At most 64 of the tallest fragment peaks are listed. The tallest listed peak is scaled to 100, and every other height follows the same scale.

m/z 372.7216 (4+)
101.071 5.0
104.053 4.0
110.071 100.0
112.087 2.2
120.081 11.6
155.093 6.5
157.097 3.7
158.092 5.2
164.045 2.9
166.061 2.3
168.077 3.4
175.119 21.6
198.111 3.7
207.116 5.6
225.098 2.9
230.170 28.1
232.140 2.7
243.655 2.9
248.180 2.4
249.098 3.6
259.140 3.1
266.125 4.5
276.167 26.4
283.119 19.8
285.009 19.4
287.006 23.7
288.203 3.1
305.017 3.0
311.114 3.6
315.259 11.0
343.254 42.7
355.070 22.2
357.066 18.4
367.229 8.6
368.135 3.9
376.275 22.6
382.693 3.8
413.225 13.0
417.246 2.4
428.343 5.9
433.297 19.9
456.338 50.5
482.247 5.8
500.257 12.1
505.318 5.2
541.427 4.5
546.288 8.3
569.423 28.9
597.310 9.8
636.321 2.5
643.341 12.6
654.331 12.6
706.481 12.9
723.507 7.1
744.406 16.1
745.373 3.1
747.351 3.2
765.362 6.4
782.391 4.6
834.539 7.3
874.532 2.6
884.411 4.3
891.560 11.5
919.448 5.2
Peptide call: [TMT6plex]-LLIHQGPSHTR
Match probability: 99%
Competing matches: none in contention
Intensity explained: 63%; Protein: Ankyrin repeat and SAM domain-containing protein 1A (ANKS1A, Q92625); Residues: 131-141; Organism: Homo sapiens; Order not shown by the fragments: none
Interpreted peaks: 101.071: imm. Q, 110.071: imm. H, 112.087: imm. R-17, 158.092: y1-17, 175.119: y1, 198.111: y3-18(2+), 207.116: y3(2+), 225.098: int. SH, 230.170: whole tag, 259.140: y2-17, 266.125: int. HQ, 276.167: y2, 315.259: a1, 343.254: b1, 382.693: y7-18(2+), 413.225: y3, 428.343: a2, 456.338: b2, 482.247: y4-18, 500.257: y4, 541.427: a3, 569.423: b3, 597.310: y5, 636.321: y6-18, 654.331: y6, 706.481: b4, 765.362: y7-17, 782.391: y7, 834.539: b5, 874.532: b6-17, 891.560: b6, 919.448: y8

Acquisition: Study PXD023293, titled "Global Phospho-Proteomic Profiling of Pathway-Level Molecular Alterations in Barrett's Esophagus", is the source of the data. This sample is of Homo sapiens origin. Sample details: material: esophageal biopsy; multiplexed: Barrett's esophagus, paired adjacent normal and non-Barrett's control biopsies. Digestion protease: trypsin. Measured on Q Exactive HF-X. Charge deconvolution was applied to those fragments whose charge was readable.